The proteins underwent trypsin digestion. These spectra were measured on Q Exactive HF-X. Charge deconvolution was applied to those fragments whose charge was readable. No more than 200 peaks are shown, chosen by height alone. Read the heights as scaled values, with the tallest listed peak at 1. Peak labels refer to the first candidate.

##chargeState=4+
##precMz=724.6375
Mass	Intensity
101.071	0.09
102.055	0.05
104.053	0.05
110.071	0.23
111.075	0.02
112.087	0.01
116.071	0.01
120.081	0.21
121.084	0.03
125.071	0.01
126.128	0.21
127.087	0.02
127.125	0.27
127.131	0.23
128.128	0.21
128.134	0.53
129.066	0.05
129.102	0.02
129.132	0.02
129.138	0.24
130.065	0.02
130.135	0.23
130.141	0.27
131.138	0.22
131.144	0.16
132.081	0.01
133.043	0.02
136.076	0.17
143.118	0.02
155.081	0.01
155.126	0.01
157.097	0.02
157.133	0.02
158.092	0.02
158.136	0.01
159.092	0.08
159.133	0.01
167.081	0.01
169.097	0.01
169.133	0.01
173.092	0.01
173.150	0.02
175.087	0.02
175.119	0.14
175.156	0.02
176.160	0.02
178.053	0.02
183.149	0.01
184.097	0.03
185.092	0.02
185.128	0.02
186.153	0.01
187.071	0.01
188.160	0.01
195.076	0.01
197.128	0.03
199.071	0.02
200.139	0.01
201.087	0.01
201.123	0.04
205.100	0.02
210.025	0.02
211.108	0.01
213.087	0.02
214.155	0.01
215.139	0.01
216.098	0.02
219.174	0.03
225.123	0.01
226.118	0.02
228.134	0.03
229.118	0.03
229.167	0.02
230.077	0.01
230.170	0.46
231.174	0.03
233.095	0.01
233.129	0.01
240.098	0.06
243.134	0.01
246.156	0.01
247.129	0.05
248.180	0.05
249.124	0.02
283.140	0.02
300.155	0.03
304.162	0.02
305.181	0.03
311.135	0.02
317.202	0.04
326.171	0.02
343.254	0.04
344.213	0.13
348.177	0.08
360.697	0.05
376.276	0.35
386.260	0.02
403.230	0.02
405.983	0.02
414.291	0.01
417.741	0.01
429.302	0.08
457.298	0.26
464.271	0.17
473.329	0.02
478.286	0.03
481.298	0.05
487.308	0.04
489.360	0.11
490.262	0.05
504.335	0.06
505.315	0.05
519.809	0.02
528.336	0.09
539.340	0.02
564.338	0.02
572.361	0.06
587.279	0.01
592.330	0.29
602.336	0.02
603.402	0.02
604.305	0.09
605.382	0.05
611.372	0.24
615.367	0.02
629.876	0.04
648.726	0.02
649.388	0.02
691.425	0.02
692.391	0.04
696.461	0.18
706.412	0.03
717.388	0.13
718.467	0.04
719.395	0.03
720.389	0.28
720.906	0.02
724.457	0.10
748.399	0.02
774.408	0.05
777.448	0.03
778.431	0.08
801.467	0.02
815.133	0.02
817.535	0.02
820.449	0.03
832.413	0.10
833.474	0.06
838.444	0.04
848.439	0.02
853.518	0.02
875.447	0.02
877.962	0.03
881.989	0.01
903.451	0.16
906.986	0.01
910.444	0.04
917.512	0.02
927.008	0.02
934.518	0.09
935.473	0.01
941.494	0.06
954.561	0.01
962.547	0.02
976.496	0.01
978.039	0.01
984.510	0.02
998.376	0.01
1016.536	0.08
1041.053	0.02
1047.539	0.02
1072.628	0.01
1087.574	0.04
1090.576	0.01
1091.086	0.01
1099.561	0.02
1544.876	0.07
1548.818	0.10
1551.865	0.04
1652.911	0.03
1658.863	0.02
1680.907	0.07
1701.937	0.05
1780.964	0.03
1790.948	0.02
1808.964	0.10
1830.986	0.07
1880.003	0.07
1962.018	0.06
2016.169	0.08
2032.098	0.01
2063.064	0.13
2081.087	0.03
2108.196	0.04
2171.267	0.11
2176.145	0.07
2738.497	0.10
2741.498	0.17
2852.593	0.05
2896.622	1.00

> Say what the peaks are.
175.119 y1 +R, 304.162 y2 +E, 403.230 y3 +V, 490.262 y4 +S, 604.305 y5 +N, 717.388 y6 +L, 832.413 y7 +D, 903.451 y8 +A, 1016.536 y9 +L, 1087.574 y10 +A, 1701.937 y13 +K(+229.16)EQ, 1830.986 y14 +E, 1962.018 y15 +M, 2063.064 y16 +T, 2176.145 y17 +L, 317.202 b1 +(+229.16)-S, 464.271 b2 +F, 592.330 b3 +Q, 720.389 b4 +Q, 833.474 b5 +L, 934.518 b6 +T, 1551.865 b9 +MEK(+229.16), 1680.907 b10 +E, 1808.964 b11 +Q, 1880.003 b12 +A, 158.092 y1-NH3, 587.279 y5-NH3, 906.986 y14-H2O++, 1790.948 b11-H2O, 564.338 a3, 692.391 a4, 1652.911 a10, 1780.964 a11, 300.155 internal LAD, 615.367 internal K(+229.16)EQ, 719.395 internal TMEK(+229.16), 101.071 immonium Q, 102.055 immonium E, 104.053 immonium M, 112.087 immonium R-NH3, 120.081 immonium F, 230.170 cleaved tag, 126.128 reporter ion, 127.125 reporter ion, 127.131 reporter ion, 128.128 reporter ion, 128.134 reporter ion, 129.132 reporter ion, 129.138 reporter ion, 130.135 reporter ion, 130.141 reporter ion, 131.138 reporter ion, 131.144 reporter ion, 121.084 immonium F iso1, 231.174 cleaved tag iso1

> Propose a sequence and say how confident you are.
{"(+229.16)-SFQQLTMEK(+229.16)EQALADLNSVER": "99%"}

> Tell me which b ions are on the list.
b1, b2, b3, b4, b5, b6, b9, b10, b11 and b12.

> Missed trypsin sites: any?
The missed-cleavage count is 1, with no cut after K9.

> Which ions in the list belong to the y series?
y1, y2, y3, y4, y5, y6, y7, y8, y9, y10, y13, y14, y15, y16 and y17.

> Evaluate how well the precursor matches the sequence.
Error -0.2 ppm vs. calculated m/z 724.6376.